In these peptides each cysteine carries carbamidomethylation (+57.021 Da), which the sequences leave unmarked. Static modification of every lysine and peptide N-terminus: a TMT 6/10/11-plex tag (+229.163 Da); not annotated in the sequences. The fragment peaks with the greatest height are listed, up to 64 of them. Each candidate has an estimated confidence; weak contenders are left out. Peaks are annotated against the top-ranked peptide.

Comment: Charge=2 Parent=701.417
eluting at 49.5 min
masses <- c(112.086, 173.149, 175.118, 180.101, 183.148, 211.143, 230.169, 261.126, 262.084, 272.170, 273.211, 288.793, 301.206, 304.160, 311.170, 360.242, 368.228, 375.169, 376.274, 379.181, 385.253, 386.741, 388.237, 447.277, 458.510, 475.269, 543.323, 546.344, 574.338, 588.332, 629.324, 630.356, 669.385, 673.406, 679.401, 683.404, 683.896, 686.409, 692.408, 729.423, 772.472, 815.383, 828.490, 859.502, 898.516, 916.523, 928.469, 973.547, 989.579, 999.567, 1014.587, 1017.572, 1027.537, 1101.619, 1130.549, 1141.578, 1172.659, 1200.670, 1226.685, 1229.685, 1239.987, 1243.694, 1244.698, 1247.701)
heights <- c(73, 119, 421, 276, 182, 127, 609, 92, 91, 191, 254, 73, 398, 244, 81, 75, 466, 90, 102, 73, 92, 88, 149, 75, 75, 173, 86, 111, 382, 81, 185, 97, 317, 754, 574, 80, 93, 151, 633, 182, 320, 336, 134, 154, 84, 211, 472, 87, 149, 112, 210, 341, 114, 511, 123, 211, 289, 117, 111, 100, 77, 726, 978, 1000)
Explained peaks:
175.118 y1 +R
385.253 y3 +PI
543.323 y5 +GT
630.356 y6 +S
729.423 y7 +V
828.490 y8 +V
1014.587 y10 +SV
1101.619 y11 +S
301.206 b1 +A
388.237 b2 +S
475.269 b3 +S
574.338 b4 +V
673.406 b5 +V
772.472 b6 +V
859.502 b7 +S
916.523 b8 +G
1017.572 b9 +T
368.228 y3-NH3
898.516 b8-H2O
999.567 b9-H2O
273.211 a1
360.242 a2
447.277 a3
546.344 a4
989.579 a9
692.408 precursor-H2O 2+
183.148 int. PI-CO
211.143 int. PI
112.086 imm R-NH3
230.169 whole tag
Peptide call: ASSVVVSGTPIR
P(correct): 99%
Modified residues: only the fixed ones
Chemical formula: C58[13C]4H109N16[15N]O19
Theoretical neutral mass: 1400.8190 Da
Matched intensity: 49%
Precursor neutral mass: 1400.819 Da
Residues the ladder does not order: P10-I11

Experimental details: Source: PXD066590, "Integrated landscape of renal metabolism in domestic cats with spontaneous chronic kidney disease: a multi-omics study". Sample organism: Felis catus. Recorded for this sample: material: kidney cortex. Proteins were subjected to digestion with trypsin. The spectra were recorded on Orbitrap Fusion Lumos.